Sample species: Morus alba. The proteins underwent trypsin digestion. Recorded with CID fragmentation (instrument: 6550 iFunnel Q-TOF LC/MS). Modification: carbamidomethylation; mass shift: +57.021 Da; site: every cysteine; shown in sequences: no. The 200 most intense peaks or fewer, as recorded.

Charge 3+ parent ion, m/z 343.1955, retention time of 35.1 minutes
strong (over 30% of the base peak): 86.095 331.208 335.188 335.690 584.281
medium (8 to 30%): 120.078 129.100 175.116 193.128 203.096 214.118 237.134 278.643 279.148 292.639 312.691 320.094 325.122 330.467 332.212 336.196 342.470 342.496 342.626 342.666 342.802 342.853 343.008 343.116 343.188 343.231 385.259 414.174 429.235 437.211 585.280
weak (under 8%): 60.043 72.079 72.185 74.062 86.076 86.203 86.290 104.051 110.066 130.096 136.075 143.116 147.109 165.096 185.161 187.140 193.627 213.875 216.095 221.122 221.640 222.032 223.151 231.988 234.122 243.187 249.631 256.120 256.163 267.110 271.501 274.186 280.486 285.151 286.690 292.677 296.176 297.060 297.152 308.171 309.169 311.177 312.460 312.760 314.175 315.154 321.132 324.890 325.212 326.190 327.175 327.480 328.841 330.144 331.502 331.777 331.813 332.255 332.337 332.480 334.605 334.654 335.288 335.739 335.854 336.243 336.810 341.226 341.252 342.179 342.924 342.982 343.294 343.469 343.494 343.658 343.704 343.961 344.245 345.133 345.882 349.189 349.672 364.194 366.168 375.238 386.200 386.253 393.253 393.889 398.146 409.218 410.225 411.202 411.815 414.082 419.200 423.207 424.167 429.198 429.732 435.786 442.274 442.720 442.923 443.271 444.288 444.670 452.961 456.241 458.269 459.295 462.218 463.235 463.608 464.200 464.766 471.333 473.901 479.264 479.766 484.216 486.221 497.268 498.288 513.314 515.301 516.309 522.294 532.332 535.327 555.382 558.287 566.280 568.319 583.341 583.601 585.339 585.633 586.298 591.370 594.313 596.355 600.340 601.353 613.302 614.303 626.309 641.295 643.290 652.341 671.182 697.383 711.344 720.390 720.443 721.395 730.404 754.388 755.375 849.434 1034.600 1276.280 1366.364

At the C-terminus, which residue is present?
R, arginine.

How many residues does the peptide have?
The peptide has 9 residues.

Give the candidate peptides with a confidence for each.
1. AVHEFLGVR, 99%

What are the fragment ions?
175.116 y1; 274.186 y2; 331.208 y3; 444.288 y4; 591.370 y5; 720.390 y6; 429.235 y7 2+; 308.171 b3; 437.211 b4; 584.281 b5; 292.639 b5 2+; 349.189 b6 2+; 754.388 b7; 419.200 b4-H2O; 566.280 b5-H2O; 143.116 a2; 409.218 a4; 414.174 internal HEF; 72.079 imm(V); 86.095 imm(L/I); 120.078 imm(F); 429.732 y7 2+ iso1; 585.280 b5 iso1; 721.395 y6 iso1

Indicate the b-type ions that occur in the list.
b3, b4, b5, b6 and b7.